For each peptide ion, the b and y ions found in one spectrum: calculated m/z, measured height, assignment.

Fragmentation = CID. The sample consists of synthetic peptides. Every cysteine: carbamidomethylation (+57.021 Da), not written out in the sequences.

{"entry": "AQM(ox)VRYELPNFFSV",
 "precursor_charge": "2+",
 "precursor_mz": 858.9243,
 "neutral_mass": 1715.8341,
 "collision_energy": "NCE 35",
 "peaks": {"1645.8043": [1, "y13"], "1599.7625": [1, "b13"], "1517.7457": [1, "y12"], "1512.7303": [1, "b12"], "1370.7103": [1, "y11"], "1365.6620": [8, "b11"], "1271.6418": [1, "y10"], "1218.5936": [3, "b10"], "1115.5408": [2, "y9"], "1104.5507": [1, "b9"], "1007.4979": [100, "b8"], "952.4775": [1, "y8"], "894.4138": [15, "b7"], "823.4349": [12, "y7"], "823.4058": [12, "y13++"], "765.3712": [3, "b6"], "759.3765": [1, "y12++"], "756.8688": [50, "b12++"], "710.3508": [69, "y6"], "685.8588": [1, "y11++"], "683.3347": [21, "b11++"], "636.3246": [1, "y10++"], "613.2980": [1, "y5"], "609.8004": [1, "b10++"], "602.3079": [2, "b5"], "552.7789": [1, "b9++"], "504.2526": [1, "b8++"], "499.2551": [1, "y4"], "447.7105": [1, "b7++"], "446.2068": [1, "b4"], "352.1867": [2, "y3"], "347.1384": [1, "b3"]}}

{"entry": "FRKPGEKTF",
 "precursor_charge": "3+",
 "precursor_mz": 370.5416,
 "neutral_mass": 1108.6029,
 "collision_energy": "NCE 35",
 "peaks": {"843.4835": [1, "b7"], "715.3886": [2, "b6"], "678.3457": [1, "y6"], "586.3460": [1, "b5"], "581.2930": [2, "y5"], "529.3245": [1, "b4"], "524.2715": [2, "y4"], "481.7745": [100, "y8++"], "472.7693": [12, "b8++"], "432.2718": [12, "b3"], "422.2454": [55, "b7++"], "403.7240": [1, "y7++"], "395.2289": [2, "y3"], "358.1979": [10, "b6++"], "339.6765": [15, "y6++"], "304.1768": [3, "b2"], "291.1501": [1, "y5++"], "267.1339": [3, "y2"], "265.1659": [2, "b4++"], "216.6395": [1, "b3++"], "198.1181": [1, "y3++"], "166.0863": [13, "y1"], "152.5920": [1, "b2++"]}}

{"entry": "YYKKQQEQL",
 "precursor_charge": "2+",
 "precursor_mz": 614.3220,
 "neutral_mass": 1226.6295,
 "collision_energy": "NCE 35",
 "peaks": {"968.4836": [19, "b7"], "901.5101": [43, "y7"], "839.4410": [64, "b6"], "773.4152": [41, "y6"], "711.3824": [10, "b5"], "645.3203": [12, "y5"], "583.3239": [100, "b4"], "548.7747": [58, "b8++"], "532.7904": [13, "y8++"], "517.2617": [9, "y4"], "451.2587": [29, "y7++"], "420.2242": [5, "b6++"], "389.2031": [57, "y3"], "387.2112": [25, "y6++"], "356.1949": [4, "b5++"], "327.1339": [27, "b2"], "260.1605": [20, "y2"]}}

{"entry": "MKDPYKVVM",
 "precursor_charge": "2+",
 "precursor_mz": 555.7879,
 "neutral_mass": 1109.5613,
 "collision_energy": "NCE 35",
 "peaks": {"979.5281": [3, "y8"], "961.5176": [24, "b8"], "862.4492": [17, "b7"], "851.4332": [54, "y7"], "763.3807": [10, "b6"], "736.4062": [56, "y6"], "639.3535": [2, "y5"], "635.2858": [4, "b5"], "490.2677": [14, "y8++"], "481.2624": [100, "b8++"], "476.2901": [4, "y4"], "472.2224": [9, "b4"], "431.7282": [7, "b7++"], "426.2202": [5, "y7++"], "382.1940": [1, "b6++"], "375.1697": [40, "b3"], "348.1952": [1, "y3"], "320.1804": [1, "y5++"], "318.1465": [1, "b5++"], "260.1427": [22, "b2"], "249.1267": [9, "y2"]}}

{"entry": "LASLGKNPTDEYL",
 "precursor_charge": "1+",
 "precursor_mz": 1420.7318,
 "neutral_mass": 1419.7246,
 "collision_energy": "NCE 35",
 "peaks": {"1307.6478": [8, "y12"], "1289.6372": [100, "b12"], "1236.6107": [56, "y11"], "1149.5786": [19, "y10"], "1126.5739": [49, "b11"], "1036.4945": [32, "y9"], "997.5313": [69, "b10"], "979.4731": [23, "y8"], "882.5043": [9, "b9"], "851.3781": [14, "y7"], "781.4567": [2, "b8"], "737.3352": [15, "y6"], "684.4039": [47, "b7"], "640.2825": [2, "y5"], "570.3610": [12, "b6"], "539.2347": [2, "y4"], "442.2660": [1, "b5"], "424.2078": [1, "y3"]}}

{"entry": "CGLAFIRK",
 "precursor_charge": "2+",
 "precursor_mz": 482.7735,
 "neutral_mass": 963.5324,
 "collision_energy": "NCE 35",
 "peaks": {"818.4341": [17, "b7"], "804.5090": [7, "y7"], "747.4875": [22, "y6"], "662.3331": [5, "b6"], "634.4035": [100, "y5"], "563.3664": [57, "y4"], "549.2490": [5, "b5"], "416.2980": [33, "y3"], "409.7207": [13, "b7++"], "402.1806": [22, "b4"], "374.2474": [14, "y6++"], "331.1435": [87, "b3"], "317.7054": [3, "y5++"], "303.2139": [27, "y2"], "282.1868": [1, "y4++"], "218.0594": [23, "b2"], "147.1128": [5, "y1"]}}

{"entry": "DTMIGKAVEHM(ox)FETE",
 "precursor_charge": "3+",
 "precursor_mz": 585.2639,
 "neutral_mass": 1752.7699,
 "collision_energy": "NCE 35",
 "peaks": {"1293.5780": [1, "y11"], "1236.5565": [1, "y10"], "1229.5653": [1, "b11"], "1108.4615": [1, "y9"], "1082.5299": [1, "b10"], "1037.4244": [1, "y8"], "945.4710": [1, "b9"], "938.3560": [1, "y7"], "816.4284": [1, "b8"], "809.3134": [1, "y6"], "803.8657": [100, "b14++"], "769.3549": [5, "y13++"], "753.3418": [65, "b13++"], "717.3600": [1, "b7"], "703.8347": [2, "y12++"], "688.8205": [17, "b12++"], "672.2545": [1, "y5"], "647.2926": [1, "y11++"], "646.3229": [1, "b6"], "618.7819": [1, "y10++"], "615.2863": [3, "b11++"], "554.7344": [2, "y9++"], "525.2191": [2, "y4"], "519.2159": [18, "y8++"], "518.2279": [2, "b5"], "473.2391": [1, "b9++"], "405.1603": [1, "y6++"], "378.1507": [2, "y3"], "359.1836": [1, "b7++"], "348.1224": [1, "b3"], "249.1081": [7, "y2"], "217.0819": [1, "b2"]}}

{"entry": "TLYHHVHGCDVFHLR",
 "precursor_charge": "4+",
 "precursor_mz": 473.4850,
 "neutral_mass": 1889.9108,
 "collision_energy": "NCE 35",
 "peaks": {"1319.5950": [1, "b11"], "1239.6051": [2, "y10"], "1105.4996": [1, "b9"], "888.4475": [1, "b7"], "858.9068": [2, "b14++"], "786.4257": [2, "y6"], "757.3651": [1, "y12++"], "751.3886": [3, "b6"], "733.8353": [3, "b12++"], "688.8356": [23, "y11++"], "660.3011": [44, "b11++"], "652.3202": [9, "b5"], "620.3062": [10, "y10++"], "610.7669": [64, "b10++"], "597.2950": [24, "y14+++"], "572.3303": [56, "y4"], "570.7720": [31, "y9++"], "535.2456": [5, "b13+++"], "515.2612": [6, "b4"], "505.2458": [76, "y12+++"], "502.2426": [24, "y8++"], "489.5593": [2, "b12+++"], "459.5595": [100, "y11+++"], "425.2619": [38, "y3"], "407.5137": [12, "b10+++"], "380.8504": [24, "y9+++"], "378.2024": [10, "b3"], "336.2030": [50, "y5++"], "335.1641": [1, "y8+++"], "316.1570": [3, "y7+++"], "288.2030": [12, "y2"], "286.6688": [13, "y4++"], "262.8134": [3, "y6+++"], "258.1343": [2, "b4++"], "251.1344": [6, "b6+++"], "218.1116": [1, "b5+++"], "215.1390": [24, "b2"], "213.1346": [12, "y3++"], "191.4483": [1, "y4+++"], "175.1190": [7, "y1"], "142.4255": [3, "y3+++"]}}